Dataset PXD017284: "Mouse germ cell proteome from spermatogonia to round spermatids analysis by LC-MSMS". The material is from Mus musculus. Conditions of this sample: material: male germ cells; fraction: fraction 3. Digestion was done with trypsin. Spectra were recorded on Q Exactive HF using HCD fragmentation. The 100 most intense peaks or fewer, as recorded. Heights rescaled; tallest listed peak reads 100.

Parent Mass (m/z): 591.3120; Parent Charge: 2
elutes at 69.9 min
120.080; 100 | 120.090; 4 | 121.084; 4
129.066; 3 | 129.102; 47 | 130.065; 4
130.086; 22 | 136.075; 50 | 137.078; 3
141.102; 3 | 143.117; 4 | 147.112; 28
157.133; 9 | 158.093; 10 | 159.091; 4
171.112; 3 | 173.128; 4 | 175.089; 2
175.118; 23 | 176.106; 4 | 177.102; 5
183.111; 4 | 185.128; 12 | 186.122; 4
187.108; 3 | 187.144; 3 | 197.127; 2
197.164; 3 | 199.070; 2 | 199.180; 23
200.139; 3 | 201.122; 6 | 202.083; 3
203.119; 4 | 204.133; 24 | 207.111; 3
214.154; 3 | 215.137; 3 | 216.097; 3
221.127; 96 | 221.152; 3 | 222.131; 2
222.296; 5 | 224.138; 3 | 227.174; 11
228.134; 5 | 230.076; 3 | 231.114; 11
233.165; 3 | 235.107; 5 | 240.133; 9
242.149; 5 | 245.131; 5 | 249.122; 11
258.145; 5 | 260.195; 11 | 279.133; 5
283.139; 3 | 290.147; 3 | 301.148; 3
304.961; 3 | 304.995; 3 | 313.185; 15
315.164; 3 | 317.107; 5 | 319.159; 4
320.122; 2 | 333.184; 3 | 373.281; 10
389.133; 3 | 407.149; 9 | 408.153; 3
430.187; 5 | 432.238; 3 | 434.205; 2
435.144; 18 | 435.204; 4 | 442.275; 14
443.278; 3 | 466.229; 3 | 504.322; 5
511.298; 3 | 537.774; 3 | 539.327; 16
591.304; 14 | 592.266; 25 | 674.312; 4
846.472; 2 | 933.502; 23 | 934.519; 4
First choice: TFSNDIMLLK
Conf.: 99%
Chemical formula: C53H88N12O16S
Precursor mass error: -5.7 ppm
Matched intensity: 44%
Backbone bonds with an ion: 6 of 9
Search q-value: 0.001
Source protein: Granzyme B(G,H) (Gzmb, P04187)
Location: 104-113
Protein's organism: Mus musculus
Ions assigned: y1 +K (147.11); y2 +L (260.20); y3 +L (373.28); y4 +M (504.32); y7 +NDI (846.47); y8 +S (933.50); b2 +TF (249.12); y1-H2O (129.10); y1-NH3 (130.09); b2-H2O (231.11); a2 (221.13); SND internal (317.11); imm. F (120.08); imm. F 13C (121.08); a2 13C (222.13)